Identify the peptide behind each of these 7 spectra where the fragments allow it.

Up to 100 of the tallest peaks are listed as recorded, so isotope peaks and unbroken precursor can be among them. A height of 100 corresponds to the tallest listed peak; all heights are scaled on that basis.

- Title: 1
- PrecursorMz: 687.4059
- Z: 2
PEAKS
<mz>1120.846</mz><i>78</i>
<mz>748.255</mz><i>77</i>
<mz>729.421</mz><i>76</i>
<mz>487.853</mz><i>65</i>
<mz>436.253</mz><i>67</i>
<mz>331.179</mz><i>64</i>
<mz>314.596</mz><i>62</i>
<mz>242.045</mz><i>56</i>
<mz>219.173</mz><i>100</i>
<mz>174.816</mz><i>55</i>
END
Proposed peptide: unassigned

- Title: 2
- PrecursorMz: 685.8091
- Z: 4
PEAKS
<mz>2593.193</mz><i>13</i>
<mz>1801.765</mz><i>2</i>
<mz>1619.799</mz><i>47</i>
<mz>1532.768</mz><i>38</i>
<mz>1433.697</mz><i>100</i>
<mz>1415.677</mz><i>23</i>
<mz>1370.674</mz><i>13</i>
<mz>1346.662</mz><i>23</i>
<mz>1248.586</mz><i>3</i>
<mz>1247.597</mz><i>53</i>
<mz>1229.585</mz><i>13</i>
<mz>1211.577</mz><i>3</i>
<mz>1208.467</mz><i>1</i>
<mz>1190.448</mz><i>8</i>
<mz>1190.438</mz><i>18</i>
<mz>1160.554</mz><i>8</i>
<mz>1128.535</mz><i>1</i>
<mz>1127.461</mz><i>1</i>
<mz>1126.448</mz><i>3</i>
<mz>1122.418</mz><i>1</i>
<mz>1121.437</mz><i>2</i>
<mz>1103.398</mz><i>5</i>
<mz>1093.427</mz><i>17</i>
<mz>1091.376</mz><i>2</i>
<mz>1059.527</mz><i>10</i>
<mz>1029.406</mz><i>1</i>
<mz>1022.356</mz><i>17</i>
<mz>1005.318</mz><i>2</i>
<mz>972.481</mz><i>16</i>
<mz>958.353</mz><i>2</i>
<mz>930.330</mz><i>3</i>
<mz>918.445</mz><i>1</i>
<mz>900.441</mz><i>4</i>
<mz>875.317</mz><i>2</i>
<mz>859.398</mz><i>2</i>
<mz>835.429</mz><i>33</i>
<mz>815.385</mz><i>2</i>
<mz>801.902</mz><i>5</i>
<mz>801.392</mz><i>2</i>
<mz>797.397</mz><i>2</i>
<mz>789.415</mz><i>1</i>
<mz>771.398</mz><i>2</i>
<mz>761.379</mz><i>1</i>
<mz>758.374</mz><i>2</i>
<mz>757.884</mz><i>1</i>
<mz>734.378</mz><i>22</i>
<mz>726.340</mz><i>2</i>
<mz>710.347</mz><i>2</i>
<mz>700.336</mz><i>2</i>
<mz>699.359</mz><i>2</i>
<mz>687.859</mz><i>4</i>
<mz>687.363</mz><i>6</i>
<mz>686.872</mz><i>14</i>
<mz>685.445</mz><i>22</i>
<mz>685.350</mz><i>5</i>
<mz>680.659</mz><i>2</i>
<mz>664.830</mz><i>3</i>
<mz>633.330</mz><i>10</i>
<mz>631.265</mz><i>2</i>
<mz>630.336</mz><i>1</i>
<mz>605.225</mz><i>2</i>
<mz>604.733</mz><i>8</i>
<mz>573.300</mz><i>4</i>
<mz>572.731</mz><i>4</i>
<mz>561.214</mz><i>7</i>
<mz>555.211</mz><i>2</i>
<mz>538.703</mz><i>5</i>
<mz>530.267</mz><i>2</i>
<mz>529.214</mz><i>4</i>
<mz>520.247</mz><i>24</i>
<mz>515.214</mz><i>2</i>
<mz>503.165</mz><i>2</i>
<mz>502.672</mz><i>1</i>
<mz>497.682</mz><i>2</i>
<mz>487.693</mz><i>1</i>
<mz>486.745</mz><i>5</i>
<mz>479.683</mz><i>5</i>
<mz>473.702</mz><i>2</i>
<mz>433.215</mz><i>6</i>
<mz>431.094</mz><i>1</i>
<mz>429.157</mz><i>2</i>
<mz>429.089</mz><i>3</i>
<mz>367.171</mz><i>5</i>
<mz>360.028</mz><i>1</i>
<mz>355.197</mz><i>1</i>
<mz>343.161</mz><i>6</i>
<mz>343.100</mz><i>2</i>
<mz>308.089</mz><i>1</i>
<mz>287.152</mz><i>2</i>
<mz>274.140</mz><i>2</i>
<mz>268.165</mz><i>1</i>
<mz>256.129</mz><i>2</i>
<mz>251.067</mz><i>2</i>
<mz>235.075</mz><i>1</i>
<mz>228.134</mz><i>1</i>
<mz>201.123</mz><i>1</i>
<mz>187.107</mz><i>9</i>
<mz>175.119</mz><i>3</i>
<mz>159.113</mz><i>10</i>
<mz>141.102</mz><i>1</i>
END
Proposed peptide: unidentified

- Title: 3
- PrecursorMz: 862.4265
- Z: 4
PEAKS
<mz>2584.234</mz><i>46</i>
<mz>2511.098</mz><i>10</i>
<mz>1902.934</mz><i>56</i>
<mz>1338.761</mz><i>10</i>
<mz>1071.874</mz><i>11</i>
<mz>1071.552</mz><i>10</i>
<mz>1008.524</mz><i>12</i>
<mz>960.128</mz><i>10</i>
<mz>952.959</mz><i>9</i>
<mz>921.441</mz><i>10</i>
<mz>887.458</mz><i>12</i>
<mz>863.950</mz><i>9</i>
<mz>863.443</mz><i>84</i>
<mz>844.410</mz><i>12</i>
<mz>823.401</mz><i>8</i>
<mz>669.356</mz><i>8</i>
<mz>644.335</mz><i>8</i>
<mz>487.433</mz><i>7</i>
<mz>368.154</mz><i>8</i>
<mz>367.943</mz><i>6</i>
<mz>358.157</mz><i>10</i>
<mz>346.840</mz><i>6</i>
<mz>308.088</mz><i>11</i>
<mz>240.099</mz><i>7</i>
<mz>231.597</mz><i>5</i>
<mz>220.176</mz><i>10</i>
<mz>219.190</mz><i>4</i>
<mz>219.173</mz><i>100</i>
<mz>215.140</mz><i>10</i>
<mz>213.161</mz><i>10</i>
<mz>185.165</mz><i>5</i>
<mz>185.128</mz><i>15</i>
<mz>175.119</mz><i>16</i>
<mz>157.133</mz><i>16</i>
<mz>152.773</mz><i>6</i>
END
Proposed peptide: unknown

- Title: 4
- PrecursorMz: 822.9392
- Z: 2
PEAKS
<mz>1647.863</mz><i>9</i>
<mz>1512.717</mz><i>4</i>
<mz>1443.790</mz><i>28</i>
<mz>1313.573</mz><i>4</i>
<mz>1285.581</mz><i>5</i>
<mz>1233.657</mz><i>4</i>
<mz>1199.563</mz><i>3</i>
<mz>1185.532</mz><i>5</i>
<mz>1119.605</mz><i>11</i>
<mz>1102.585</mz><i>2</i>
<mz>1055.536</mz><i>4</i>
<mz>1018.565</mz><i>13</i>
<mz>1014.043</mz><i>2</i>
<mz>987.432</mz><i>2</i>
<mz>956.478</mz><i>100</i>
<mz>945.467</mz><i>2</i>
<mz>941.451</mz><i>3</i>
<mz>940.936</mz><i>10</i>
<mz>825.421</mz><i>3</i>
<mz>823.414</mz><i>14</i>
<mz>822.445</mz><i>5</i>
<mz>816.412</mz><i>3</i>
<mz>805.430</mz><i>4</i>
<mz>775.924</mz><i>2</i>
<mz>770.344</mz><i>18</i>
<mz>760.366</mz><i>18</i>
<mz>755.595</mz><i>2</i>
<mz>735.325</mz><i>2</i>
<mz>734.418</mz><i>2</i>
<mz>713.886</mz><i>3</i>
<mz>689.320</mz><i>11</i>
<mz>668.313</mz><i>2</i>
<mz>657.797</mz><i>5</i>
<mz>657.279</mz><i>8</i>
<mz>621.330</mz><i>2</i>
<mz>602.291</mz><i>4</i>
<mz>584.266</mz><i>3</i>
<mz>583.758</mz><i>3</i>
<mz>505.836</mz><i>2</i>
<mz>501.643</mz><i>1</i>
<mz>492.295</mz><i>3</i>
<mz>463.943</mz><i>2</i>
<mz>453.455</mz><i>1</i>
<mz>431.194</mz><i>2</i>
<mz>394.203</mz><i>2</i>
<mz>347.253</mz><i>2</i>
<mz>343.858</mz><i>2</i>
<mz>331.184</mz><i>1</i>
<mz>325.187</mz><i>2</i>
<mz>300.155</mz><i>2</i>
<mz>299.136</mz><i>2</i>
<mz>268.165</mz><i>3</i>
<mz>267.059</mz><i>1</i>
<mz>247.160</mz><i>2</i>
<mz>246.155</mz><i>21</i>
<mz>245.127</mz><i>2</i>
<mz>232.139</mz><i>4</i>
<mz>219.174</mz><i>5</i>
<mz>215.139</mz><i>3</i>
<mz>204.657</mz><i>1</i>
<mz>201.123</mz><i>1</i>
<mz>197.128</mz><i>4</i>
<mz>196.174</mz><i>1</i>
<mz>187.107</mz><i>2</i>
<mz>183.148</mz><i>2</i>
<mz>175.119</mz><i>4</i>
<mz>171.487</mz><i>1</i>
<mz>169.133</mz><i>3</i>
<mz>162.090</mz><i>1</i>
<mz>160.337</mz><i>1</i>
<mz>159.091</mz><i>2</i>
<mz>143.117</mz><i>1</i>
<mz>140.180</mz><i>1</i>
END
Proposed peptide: GGSPLNTGK[Formyl]ALEFVAR
Estimated confidence: 90%
Identified fragments:
y1: 175.119
y2: 246.155
y4: 492.295
y5: 621.330
y6: 734.418
y9: 1018.565
y10: 1119.605
y11: 1233.657
y13: 1443.790
b4: 299.136
y10-NH3: 1102.585
y13-NH3++: 713.886
b5-H2O: 394.203
internal PLN: 325.187
y2 13C: 247.160

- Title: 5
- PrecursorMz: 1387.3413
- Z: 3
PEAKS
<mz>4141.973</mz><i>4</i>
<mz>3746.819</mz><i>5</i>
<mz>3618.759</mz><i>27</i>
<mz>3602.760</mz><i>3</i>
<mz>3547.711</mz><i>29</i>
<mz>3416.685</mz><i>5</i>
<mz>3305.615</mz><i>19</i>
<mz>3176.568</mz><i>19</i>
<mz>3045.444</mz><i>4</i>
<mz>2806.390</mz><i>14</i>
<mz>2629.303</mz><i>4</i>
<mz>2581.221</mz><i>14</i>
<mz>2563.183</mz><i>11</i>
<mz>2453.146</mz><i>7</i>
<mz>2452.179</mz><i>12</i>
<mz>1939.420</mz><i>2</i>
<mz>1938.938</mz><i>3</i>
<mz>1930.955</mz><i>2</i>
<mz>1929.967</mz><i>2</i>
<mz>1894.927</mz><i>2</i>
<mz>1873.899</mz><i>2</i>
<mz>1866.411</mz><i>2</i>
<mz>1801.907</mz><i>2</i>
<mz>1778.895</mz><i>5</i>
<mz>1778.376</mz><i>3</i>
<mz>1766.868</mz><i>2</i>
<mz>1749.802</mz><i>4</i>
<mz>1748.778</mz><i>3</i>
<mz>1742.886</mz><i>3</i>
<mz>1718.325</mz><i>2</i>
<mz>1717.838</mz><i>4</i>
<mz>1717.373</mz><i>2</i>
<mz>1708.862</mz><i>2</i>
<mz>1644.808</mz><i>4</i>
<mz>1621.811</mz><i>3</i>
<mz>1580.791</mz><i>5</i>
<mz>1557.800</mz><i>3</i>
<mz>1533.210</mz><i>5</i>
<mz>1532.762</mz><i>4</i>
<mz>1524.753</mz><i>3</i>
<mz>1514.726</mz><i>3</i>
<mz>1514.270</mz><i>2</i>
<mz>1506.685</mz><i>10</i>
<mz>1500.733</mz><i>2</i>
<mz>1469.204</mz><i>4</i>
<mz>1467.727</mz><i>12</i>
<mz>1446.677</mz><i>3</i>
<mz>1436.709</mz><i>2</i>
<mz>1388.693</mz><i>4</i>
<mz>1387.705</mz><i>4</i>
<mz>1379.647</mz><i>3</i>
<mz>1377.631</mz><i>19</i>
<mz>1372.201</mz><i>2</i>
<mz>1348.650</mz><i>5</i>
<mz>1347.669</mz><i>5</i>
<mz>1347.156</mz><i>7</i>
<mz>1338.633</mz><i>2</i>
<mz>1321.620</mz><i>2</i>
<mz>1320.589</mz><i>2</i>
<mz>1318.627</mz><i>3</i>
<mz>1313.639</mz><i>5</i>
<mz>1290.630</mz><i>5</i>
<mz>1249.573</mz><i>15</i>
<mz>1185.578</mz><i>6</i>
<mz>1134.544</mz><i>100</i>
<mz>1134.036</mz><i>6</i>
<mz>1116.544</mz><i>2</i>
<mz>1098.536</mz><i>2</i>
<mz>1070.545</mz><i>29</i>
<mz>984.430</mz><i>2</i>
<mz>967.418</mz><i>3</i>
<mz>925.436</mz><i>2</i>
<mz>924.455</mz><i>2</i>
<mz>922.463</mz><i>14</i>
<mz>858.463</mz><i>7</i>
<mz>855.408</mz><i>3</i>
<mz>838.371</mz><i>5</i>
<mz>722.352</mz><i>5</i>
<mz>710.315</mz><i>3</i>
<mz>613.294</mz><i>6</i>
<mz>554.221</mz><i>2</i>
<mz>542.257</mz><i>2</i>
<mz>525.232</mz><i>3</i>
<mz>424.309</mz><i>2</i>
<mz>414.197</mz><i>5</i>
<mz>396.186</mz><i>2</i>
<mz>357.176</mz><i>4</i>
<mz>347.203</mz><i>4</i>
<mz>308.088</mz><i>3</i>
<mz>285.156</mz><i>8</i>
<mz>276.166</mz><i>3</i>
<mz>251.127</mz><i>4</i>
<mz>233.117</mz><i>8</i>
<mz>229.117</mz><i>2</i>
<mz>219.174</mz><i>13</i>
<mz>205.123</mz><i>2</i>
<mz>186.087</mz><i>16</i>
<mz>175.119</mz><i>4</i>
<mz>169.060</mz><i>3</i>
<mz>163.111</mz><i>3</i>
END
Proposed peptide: GQVEQANQELQELIQSVK[Methyl]DFLNQEGADPDSIEM[Oxidation]VATR
Estimated confidence: 65%
Close rivals: GQVEQANQELQELIQSVKD[Methyl]FLNQEGADPDSIEM[Oxidation]VATR (20%); other (15%)
The fragments leave the site open.
Identified fragments for the leading candidate:
y1: 175.119
y2: 276.166
y3: 347.203
y6: 722.352
y8: 922.463
y10: 1134.544
y11: 1249.573
y13: 1377.631
y14: 1506.685
y16: 1748.778
y22: 2452.179
y23++: 1290.630
y24++: 1347.156
y25: 2806.390
y28: 3176.568
y29: 3305.615
y31: 3547.711
y32: 3618.759
y33: 3746.819
y33++: 1873.899
b2: 186.087
b3: 285.156
b4: 414.197
b5: 542.257
b6: 613.294
b9: 984.430
b14: 1580.791
b15: 1708.862
b17: 1894.927
y8-CH4SO: 858.463
y10-CH4SO: 1070.545
y10-H2O: 1116.544
y11-CH4SO: 1185.578
y13-CH4SO: 1313.639
y23-NH3: 2563.183
y24-CH4SO: 2629.303
y24-NH3++: 1338.633
y29-NH3++: 1644.808
y30-NH3: 3416.685
b2-NH3: 169.060
b4-H2O: 396.186
b5-NH3: 525.232
b7-NH3: 710.315
b8-NH3: 838.371
b9-NH3: 967.418
internal VE: 229.117
internal QVE: 357.176
y24++ 13C: 1347.669

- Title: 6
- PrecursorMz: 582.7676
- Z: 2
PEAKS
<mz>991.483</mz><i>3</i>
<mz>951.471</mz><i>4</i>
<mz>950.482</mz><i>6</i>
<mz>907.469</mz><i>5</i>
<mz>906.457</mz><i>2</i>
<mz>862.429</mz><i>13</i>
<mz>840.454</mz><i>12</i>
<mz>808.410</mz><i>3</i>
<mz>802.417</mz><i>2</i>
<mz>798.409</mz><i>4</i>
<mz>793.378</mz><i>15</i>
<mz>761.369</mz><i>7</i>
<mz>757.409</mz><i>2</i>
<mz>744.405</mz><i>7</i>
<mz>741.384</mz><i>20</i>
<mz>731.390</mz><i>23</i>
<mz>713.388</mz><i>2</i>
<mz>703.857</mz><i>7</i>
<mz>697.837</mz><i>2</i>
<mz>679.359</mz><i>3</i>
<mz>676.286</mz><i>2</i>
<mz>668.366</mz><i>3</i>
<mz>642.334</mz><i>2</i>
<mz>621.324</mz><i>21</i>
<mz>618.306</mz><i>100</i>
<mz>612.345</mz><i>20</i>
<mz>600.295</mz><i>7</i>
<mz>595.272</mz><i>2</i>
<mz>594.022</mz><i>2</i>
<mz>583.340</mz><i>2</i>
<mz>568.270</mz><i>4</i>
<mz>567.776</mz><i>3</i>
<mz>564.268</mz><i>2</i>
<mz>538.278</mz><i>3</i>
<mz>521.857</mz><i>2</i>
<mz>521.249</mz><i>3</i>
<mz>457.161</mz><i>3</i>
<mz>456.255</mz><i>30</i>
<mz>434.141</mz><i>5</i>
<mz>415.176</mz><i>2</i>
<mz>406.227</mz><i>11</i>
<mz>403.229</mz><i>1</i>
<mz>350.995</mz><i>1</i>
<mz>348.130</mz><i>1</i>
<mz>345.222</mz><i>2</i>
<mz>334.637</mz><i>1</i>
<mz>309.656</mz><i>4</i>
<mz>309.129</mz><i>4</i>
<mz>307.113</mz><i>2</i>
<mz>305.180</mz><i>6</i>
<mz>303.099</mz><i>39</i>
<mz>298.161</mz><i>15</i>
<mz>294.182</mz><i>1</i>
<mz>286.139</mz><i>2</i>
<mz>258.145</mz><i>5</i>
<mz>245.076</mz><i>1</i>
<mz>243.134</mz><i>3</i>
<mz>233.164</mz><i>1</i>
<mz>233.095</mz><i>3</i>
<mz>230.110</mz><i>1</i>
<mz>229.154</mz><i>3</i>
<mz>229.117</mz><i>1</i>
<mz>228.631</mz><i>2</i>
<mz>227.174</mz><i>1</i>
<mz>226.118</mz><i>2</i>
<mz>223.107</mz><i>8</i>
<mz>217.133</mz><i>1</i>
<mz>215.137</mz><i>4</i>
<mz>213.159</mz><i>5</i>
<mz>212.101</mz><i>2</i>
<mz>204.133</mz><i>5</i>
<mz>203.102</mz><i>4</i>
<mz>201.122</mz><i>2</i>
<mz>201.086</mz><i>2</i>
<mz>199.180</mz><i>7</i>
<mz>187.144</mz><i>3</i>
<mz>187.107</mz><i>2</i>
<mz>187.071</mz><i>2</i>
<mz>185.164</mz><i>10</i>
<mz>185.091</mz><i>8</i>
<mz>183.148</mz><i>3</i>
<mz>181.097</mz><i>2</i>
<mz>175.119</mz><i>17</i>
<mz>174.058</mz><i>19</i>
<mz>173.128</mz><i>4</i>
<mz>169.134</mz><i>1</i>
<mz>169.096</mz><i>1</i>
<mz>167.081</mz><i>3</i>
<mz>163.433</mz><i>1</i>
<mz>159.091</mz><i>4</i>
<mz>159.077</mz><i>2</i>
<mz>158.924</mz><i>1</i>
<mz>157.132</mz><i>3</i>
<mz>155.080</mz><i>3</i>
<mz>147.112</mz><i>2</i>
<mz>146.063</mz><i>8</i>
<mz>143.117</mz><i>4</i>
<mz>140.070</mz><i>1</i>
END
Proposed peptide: [Delta:H(2)C(2)]-M[Oxidation]EMLPDTTGK
Estimated confidence: 90%
Identified fragments:
y1: 147.112
y2: 204.133
y3: 305.180
y4: 406.227
y5: 521.249
y6: 618.306
y6++: 309.656
y7: 731.390
y8: 862.429
b1: 174.058
b2: 303.099
b3: 434.141
y2-NH3: 187.107
y6-H2O: 600.295
a1: 146.063
internal TG: 159.077
internal TT-H2O: 185.091
internal TT: 203.102

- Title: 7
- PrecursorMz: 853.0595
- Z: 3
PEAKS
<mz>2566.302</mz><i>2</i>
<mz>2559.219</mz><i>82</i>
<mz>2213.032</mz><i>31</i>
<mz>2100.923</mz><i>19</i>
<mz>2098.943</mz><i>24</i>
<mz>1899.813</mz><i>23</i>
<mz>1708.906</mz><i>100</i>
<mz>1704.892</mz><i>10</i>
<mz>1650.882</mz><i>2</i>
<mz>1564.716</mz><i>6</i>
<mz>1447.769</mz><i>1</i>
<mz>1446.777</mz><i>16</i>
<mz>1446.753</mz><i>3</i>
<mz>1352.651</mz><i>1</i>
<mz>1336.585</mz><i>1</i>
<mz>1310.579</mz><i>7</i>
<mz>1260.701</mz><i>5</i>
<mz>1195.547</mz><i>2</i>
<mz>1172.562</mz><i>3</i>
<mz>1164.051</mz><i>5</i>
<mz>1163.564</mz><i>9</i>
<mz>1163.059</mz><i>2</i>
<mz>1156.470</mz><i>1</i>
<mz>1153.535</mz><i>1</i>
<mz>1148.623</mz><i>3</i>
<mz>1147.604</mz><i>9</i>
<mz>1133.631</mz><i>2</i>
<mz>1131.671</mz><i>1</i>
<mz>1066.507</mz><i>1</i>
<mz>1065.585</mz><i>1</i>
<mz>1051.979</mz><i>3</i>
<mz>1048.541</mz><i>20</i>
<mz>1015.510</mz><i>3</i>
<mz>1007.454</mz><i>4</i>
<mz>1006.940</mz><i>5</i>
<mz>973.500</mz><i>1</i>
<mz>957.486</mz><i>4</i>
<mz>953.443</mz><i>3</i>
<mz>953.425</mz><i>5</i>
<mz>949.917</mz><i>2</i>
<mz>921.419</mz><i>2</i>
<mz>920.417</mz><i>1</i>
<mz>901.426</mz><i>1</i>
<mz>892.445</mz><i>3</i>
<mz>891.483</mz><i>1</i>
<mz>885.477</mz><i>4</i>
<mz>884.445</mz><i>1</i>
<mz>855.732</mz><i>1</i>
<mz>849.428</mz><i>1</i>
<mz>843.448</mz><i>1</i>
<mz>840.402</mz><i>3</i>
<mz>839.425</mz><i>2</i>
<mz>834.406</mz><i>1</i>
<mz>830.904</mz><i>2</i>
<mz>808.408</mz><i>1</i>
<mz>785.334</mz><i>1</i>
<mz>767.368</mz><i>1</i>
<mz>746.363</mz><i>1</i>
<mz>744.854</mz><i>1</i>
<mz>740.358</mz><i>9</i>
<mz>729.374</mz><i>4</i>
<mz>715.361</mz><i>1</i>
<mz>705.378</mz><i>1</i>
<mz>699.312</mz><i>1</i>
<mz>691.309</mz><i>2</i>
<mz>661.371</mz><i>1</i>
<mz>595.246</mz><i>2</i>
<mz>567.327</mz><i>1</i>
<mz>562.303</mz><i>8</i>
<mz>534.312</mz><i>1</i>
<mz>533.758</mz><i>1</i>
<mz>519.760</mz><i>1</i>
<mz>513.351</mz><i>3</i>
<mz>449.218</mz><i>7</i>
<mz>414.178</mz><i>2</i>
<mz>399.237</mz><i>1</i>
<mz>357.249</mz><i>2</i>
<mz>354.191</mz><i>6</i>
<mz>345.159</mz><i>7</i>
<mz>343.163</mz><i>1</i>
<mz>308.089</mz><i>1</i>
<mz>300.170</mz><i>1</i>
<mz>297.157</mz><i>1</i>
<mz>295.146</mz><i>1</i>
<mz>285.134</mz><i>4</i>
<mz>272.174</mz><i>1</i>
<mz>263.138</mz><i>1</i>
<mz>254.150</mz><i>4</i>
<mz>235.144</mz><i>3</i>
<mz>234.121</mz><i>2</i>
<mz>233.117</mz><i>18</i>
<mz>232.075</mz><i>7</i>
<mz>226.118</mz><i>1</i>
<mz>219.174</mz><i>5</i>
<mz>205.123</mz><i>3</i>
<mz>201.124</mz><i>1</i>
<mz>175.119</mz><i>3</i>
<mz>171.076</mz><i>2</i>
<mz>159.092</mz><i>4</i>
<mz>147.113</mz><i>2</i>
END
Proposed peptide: AC[Carbamidomethyl]LISLGYDVENDRQGEAEFN[Deamidated]R
Estimated confidence: 25%
Close rivals: AC[Carbamidomethyl]LISLGYDVEN[Deamidated]DRQGEAEFNR (15%); AC[Carbamidomethyl]LISLGYDVENDRQ[Deamidated]GEAEFNR (10%); other (50%)
The fragments leave the site open.
Identified fragments for the leading candidate:
y1: 175.119
y11: 1336.585
y13: 1564.716
y16: 1899.813
y17++: 1006.940
y19: 2213.032
y20++: 1163.564
b2: 232.075
b3: 345.159
b19-H2O++: 1051.979

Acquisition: The origin of the sample is Homo sapiens. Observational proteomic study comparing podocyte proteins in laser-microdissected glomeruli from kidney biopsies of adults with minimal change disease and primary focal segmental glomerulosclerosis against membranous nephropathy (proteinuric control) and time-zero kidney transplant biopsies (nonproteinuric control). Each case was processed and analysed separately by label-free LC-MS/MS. FFPE kidney sections on PEN slides, deparaffinized; glomeruli laser-microdissected; proteins extracted by heating at 98°C in Tris/zwittergent, reduced with TCEP, alkylated with iodoacetamide, digested with trypsin/LysC; label-free LC-MS/MS on Q Exactive. Digestion enzyme: trypsin. Instrument for these spectra: Q Exactive.